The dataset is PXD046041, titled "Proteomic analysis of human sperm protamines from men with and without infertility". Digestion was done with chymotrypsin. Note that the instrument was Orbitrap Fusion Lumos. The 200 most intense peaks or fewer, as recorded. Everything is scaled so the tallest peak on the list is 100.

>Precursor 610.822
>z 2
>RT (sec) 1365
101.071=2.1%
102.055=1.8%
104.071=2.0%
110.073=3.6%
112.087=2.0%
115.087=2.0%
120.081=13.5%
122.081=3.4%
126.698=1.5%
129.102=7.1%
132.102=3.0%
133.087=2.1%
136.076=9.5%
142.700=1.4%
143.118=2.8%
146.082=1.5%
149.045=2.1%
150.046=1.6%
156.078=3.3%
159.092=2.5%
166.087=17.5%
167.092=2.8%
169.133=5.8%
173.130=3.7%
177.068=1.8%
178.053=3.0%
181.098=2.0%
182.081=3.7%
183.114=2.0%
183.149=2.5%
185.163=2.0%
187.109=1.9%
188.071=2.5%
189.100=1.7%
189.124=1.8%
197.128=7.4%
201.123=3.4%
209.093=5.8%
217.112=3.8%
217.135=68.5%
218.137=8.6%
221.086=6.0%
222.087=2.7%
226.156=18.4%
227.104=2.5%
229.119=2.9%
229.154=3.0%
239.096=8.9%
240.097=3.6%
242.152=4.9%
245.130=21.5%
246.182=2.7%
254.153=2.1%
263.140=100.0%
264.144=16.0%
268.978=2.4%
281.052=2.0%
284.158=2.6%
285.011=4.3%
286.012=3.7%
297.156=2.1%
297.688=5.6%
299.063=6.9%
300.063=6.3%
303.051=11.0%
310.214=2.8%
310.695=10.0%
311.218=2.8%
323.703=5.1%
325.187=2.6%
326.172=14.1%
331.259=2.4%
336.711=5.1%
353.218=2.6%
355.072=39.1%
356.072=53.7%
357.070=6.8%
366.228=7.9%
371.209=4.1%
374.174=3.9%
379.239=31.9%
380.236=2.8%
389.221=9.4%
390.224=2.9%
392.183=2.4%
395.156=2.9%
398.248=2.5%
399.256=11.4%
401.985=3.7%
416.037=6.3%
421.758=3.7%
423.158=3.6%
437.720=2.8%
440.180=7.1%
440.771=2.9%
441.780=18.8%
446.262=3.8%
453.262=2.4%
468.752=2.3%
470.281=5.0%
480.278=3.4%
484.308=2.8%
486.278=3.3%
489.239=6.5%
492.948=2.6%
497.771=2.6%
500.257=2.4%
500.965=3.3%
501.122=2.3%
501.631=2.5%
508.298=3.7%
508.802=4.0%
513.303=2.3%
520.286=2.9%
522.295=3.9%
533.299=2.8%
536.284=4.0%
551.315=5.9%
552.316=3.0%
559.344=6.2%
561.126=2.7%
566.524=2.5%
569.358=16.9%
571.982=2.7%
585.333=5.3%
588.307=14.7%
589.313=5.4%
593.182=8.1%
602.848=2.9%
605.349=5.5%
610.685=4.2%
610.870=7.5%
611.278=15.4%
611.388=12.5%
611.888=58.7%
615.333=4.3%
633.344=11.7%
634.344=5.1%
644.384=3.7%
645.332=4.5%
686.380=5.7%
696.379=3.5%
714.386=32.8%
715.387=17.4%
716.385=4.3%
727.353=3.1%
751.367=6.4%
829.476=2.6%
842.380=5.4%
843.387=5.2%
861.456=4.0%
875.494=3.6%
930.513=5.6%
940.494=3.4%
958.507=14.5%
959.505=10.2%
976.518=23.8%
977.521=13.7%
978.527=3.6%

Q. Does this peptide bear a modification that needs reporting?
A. No modification to report.

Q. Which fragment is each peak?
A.
| m/z | ion |
|---|---|
| 166.087 | y1 |
| 263.140 | y2 |
| 392.183 | y3 |
| 588.307 | y5 |
| 751.367 | y6 |
| 976.518 | y8 |
| 245.130 | b2 |
| 470.281 | b4 |
| 633.344 | b5 |
| 958.507 | b8 |
| 374.174 | y3-H2O |
| 861.456 | y7-H2O |
| 615.333 | b5-H2O |
| 940.494 | b8-H2O |
| 217.135 | a2 |
| 605.349 | a5 |
| 930.513 | a8 |
| 326.172 | internal-PVE |
| 389.221 | internal-PKY |
| 486.278 | internal-PKYP |
| 489.239 | internal-YPVE |
| 714.386 | internal-PKYPVE |
| 102.055 | imm. E |
| 120.081 | imm. F |
| 136.076 | imm. Y |
| 167.092 | y1 isotope |
| 218.137 | a2 isotope |
| 264.144 | y2 isotope |
| 390.224 | internal-PKY isotope |
| 589.313 | y5 isotope |
| 634.344 | b5 isotope |
| 715.387 | internal-PKYPVE isotope |
| 716.385 | internal-PKYPVE 2nd isotope |
| 959.505 | b8 isotope |
| 977.521 | y8 isotope |
| 978.527 | y8 2nd isotope |

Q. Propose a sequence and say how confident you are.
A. PFPKYPVEPF
Assignment confidence: 99%

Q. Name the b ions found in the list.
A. b2, b4, b5 and b8.